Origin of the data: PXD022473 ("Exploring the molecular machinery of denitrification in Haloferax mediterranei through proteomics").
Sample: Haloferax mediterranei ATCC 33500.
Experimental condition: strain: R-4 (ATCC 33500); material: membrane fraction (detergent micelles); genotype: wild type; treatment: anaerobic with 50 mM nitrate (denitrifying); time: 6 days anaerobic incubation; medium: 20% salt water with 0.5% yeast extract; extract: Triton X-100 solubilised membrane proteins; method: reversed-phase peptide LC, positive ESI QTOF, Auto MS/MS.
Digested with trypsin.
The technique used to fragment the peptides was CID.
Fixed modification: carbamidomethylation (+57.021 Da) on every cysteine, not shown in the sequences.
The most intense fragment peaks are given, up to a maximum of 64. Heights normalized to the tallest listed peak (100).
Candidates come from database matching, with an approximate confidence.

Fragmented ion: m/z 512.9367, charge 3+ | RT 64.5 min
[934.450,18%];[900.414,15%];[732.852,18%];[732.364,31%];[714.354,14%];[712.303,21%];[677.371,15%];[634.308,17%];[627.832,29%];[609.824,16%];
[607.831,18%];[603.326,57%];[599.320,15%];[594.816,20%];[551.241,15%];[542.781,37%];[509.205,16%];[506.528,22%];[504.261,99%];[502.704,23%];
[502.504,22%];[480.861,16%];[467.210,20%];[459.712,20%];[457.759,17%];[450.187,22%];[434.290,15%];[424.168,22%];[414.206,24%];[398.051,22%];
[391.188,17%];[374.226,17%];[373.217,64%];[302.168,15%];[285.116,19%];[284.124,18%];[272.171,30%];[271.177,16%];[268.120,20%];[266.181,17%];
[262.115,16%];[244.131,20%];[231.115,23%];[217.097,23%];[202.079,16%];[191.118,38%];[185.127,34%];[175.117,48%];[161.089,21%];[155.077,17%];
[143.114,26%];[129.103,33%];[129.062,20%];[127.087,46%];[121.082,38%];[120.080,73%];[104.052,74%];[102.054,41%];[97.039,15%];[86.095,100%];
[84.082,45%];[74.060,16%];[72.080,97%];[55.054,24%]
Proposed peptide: FNSTIAK[Carbamyl]EVMTPR
Estimated confidence: very likely, 90%
PTMs: carbamylation on K7 | Molecular formula: C66H109N19O21S | Calculated monoisotopic mass: 1535.7766 Da | Error: +7.6 ppm | Bonds covered: 10 of 12 | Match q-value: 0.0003 | Neutral mass: 1535.788 Da | Order taken from the database: F1-N2, I5-A6
Ion assignments: [(86.10, "L/I immonium"), (504.26, "y4"), (72.08, "V immonium"), (104.05, "M immonium"), (120.08, "F immonium"), (373.22, "y3"), (603.33, "y5"), (175.12, "y1"), (102.05, "E immonium"), (185.13, "internal IA"), (732.36, "y6"), (272.17, "y2"), (231.12, "internal VM"), (450.19, "b4"), (594.82, "y10++"), (934.45, "b8"), (634.31, "b6"), (202.08, "internal NS"), (262.12, "b2"), (74.06, "T immonium"), (302.17, "y5++"), (714.35, "y6-H2O")]